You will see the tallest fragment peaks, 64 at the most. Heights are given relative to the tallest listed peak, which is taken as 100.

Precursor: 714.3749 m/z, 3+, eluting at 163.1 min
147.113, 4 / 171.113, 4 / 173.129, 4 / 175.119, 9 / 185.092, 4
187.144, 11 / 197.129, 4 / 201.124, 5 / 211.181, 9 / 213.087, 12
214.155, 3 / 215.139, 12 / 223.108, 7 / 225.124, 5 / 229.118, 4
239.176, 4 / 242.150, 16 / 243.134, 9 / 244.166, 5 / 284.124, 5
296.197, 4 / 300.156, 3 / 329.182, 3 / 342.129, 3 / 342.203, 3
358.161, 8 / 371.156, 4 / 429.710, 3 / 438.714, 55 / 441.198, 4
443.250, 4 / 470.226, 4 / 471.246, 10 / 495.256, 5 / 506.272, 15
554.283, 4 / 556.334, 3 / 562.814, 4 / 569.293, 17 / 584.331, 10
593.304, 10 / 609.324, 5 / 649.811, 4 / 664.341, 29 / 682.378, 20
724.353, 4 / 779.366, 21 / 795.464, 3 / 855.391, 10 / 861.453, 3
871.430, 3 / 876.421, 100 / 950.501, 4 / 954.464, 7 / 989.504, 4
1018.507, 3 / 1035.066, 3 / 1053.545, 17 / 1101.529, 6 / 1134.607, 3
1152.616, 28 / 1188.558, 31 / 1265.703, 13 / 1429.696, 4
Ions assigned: 175.119 = y1 | 506.272 = y4 | 593.304 = y5 | 664.341 = y6 | 779.366 = y7 | 876.421 = y8 | 438.714 = y8++ | 989.504 = y9 | 495.256 = y9++ | 1429.696 = y13 | 243.134 = b2 | 358.161 = b3 | 471.246 = b4 | 584.331 = b5 | 1053.545 = b9 | 1152.616 = b10 | 1265.703 = b11 | 429.710 = y8-H2O++ | 225.124 = b2-H2O | 1134.607 = b10-H2O | 215.139 = a2 | 443.250 = a4 | 556.334 = a5 | 185.092 = int(SP) | 201.124 = int(DL-CO) | 213.087 = int(PD) | 229.118 = int(DL) | 284.124 = int(PDA) | 342.129 = int(PDE) | 342.203 = int(DLI) | 371.156 = int(PDAS) | 441.198 = int(PDEV) | 470.226 = int(KPDE) | 554.283 = int(PDEVL)
ID: LEDLIKPDEVLPDASPAYR
ID confidence: confident
Theoretical neutral mass: 2140.1052 Da
Mass error: -1.1 ppm
Matched intensity: 68%
Cleavages seen: 13 of 18
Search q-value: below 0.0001
Observed mass: 2140.103 Da
Another precursor seems to contribute: IQSFVMDTDFVK (2+), giving 147.113 = y1 | 242.150 = b2 | 329.182 = b3 | 609.324 = y5 | 724.353 = y6 | 855.391 = y7 | 954.464 = y8 | 1101.529 = y9 | 1188.558 = y10

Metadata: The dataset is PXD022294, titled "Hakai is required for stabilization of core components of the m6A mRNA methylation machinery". Species of origin: Drosophila melanogaster. The study asks how the E3 ubiquitin ligase Hakai contributes to the m6A mRNA methyltransferase complex in Drosophila S2R+ cells. Proteome analyses compared Hakai-depleted cells with lacZ dsRNA control cells using SILAC forward and reverse label swaps, and label-free proteomes were acquired for control knockdowns. The sample: strain: S2R+; material: cells; genotype: control knockdown (lacZ dsRNA). The protease used was trypsin. The instrument was Q Exactive Plus, and the fragmentation method was HCD.